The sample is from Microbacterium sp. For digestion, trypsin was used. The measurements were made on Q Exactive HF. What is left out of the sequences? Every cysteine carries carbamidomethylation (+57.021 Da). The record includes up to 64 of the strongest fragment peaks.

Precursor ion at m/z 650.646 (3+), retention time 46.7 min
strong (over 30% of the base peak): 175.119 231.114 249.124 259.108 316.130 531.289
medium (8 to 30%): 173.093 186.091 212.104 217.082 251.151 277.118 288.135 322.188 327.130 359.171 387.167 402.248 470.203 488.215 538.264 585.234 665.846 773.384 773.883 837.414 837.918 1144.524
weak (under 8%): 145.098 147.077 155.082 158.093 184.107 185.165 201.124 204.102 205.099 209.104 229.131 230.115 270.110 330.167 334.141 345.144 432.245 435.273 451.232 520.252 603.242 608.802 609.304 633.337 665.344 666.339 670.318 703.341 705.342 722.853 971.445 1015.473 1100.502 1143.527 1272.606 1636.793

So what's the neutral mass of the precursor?
1948.916 Da, where the mass equals 3 times (m/z − 1.00728).

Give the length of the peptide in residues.
Peptide length = 18 residues.

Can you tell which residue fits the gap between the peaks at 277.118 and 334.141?
The observed gap, 57.023, agrees with the residue mass of glycine (G), 57.021.

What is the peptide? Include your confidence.
EFGATDIVEERGDEGVAR
Match confidence: very high

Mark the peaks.
175.12 = y1; 402.25 = y4; 531.29 = y5; 703.34 = y7; 608.80 = y11++; 665.34 = y12++; 722.85 = y13++; 773.38 = y14++; 837.41 = y16++; 277.12 = b2; 334.14 = b3; 158.09 = y1-NH3; 229.13 = y2-NH3; 1100.50 = y10-NH3; 259.11 = b2-H2O; 316.13 = b3-H2O; 387.17 = b4-H2O; 488.22 = b5-H2O; 603.24 = b6-H2O; 249.12 = a2; 145.10 = int AT-CO; 155.08 = int AT-H2O; 173.09 = int AT; 205.10 = int FG; 212.10 = int GAT-H2O; 217.08 = int TD; 230.12 = int GAT; 330.17 = int TDI; 345.14 = int GATD; 609.30 = y11++ isotope; 773.88 = y14++ isotope; 837.92 = y16++ isotope

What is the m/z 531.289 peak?
The peak at m/z 531.289 is assigned to y5, which represents the last 5 residues (EGVAR), charge 1+.

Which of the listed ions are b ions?
b2 and b3.